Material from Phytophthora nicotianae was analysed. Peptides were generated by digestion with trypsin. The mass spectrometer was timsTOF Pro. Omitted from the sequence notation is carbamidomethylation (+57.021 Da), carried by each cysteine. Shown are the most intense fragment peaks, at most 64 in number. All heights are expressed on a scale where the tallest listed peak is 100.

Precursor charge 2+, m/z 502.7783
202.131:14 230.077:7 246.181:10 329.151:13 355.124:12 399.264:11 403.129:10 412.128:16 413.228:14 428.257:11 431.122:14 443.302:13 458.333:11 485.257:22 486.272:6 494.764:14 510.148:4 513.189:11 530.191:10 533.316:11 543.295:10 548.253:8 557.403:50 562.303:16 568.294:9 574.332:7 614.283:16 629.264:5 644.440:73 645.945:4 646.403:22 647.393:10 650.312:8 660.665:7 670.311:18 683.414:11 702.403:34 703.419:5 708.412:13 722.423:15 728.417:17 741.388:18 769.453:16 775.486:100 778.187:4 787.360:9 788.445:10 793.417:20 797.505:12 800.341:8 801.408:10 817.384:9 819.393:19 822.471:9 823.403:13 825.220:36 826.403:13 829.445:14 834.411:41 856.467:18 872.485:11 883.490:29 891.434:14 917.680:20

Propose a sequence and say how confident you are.
DNMSVVIVK 99%

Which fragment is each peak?
ion	m/z
b2	230.077
y2	246.181
b4-NH3	431.122
y4	458.333
b5-NH3	530.191
y5	557.403
b6-NH3	629.264
y6	644.440
y8-NH3	872.485

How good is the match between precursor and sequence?
m/z calculated: 502.7759. Resulting error: +4.8 ppm.

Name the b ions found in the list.
b2.

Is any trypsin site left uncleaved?
No, none.

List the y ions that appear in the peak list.
y2, y4, y5 and y6.